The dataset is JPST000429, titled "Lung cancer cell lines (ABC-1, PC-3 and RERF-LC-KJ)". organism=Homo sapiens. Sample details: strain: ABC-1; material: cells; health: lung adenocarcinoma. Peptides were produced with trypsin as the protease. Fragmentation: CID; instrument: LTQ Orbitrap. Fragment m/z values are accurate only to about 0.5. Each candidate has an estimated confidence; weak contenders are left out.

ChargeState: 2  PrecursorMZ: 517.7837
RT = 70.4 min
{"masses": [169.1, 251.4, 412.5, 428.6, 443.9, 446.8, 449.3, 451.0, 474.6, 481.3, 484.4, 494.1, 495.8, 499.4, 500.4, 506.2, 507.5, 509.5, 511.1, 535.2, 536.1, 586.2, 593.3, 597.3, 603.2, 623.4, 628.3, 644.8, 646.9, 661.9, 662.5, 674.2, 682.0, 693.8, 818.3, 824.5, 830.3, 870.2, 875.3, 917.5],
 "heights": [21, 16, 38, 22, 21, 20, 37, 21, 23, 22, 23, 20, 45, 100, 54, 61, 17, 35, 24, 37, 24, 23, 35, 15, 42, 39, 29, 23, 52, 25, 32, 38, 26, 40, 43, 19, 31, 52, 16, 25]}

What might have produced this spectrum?
1) VVNVSSIMSV: confident, 99%

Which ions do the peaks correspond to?
  449.3 y4
  481.3 b5-18
  499.4 b5
  586.2 b6
  623.4 y6
  917.5 b9